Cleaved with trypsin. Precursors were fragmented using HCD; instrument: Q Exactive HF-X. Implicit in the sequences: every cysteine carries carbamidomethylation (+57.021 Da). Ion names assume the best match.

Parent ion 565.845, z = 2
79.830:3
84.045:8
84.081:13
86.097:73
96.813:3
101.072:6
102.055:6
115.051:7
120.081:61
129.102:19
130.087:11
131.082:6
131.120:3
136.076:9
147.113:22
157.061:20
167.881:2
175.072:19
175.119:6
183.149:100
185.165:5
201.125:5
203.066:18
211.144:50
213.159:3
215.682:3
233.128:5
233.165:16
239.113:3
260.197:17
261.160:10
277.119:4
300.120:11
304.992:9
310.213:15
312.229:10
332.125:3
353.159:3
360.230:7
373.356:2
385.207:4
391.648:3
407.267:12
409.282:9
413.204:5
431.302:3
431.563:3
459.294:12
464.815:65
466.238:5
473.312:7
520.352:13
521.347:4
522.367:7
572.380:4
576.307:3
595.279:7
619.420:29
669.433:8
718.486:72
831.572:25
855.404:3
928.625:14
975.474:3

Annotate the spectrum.
y1 +K: 147.11
y2 +I: 260.20
y3 +F: 407.27
y4 +L: 520.35
y5 +V: 619.42
y5(2+): 310.21
y6 +V: 718.49
y7 +I: 831.57
y8 +P: 928.63
y8(2+): 464.82
b2 +SD: 203.07
b3 +P: 300.12
b4 +I: 413.20
y1-H2O: 129.10
y1-NH3: 130.09
a2: 175.07
a4: 385.21
int PI-CO: 183.15
int IV-CO: 185.17
int PI: 211.14
int IV: 213.16
int LF-CO: 233.17
int LF: 261.16
int IVV: 312.23
int VLF: 360.23
int PIVV: 409.28
int VLFI: 473.31
int PIVVL: 522.37
int PIVVLF: 669.43
imm K-NH3: 84.08
imm L/I: 86.10
imm F: 120.08

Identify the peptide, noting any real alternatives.
1. SDPIVVLFIK (99%)

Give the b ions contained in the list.
b2, b3 and b4.

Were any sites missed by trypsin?
There are none.

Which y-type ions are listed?
y1, y2, y3, y4, y5, y6, y7 and y8.

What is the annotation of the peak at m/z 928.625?
At m/z 928.625 the ion is y8, which denotes the last 8 residues (PIVVLFIK), charge 1+.